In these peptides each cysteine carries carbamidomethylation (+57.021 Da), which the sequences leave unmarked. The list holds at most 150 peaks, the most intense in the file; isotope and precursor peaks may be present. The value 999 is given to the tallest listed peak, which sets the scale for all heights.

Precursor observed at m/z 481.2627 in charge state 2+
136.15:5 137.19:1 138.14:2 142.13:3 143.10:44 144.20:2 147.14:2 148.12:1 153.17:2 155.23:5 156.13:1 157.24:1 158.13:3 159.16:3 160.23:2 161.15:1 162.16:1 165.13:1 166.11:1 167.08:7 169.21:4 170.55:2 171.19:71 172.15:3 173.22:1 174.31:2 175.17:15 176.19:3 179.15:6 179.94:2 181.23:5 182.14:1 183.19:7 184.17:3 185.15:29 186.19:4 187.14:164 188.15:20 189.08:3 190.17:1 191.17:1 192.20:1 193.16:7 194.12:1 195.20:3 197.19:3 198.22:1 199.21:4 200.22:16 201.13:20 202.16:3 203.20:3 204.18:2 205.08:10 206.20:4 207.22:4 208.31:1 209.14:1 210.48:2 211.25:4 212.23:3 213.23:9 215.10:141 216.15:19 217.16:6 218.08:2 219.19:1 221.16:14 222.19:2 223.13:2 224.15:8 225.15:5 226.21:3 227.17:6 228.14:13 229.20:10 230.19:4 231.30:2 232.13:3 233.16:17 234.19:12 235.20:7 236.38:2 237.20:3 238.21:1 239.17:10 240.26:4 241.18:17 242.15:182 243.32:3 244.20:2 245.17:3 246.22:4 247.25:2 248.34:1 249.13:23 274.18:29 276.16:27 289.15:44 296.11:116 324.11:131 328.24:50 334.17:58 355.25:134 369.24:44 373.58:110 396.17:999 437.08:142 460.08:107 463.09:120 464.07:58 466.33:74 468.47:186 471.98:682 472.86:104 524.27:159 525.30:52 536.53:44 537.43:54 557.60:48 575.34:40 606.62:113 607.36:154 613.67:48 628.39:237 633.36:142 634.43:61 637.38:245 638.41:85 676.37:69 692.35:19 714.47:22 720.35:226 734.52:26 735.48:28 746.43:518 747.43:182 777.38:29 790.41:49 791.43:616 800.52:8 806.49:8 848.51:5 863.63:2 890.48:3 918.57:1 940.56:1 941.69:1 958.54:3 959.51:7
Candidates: {"AVYCIIGR[Label:13C(6)15N(4)]": "almost certain"}
Mods: a heavy SILAC label on R8
Formula: C36[13C]6H70N8[15N]4O11S
Calculated monoisotopic mass: 960.5090 Da
Backbone bonds with an ion: 6 of 7
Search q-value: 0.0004
Protein match: Nuclear pore complex protein Nup93 (NUP93, Q8N1F7)
Location: 389-396
Ions assigned:
y1 185.15
y2 242.15
y3 355.25
y4 468.47
y5 628.39
y6 791.43
y6++ 396.17
b2 171.19
b3 334.17
b5 607.36
b6 720.35
b7 777.38
a2 143.10
precursor-H2O++ 471.98

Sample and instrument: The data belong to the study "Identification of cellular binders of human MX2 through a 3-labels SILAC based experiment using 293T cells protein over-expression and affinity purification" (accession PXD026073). The sample was prepared from Homo sapiens. Conditions of this sample: strain: 293T; material: cell lysate; extract: streptavidin affinity purification. Proteolytic enzyme: trypsin. The spectra were recorded on LTQ Orbitrap Velos. MS2 resolution: low (0.5 m/z tolerance).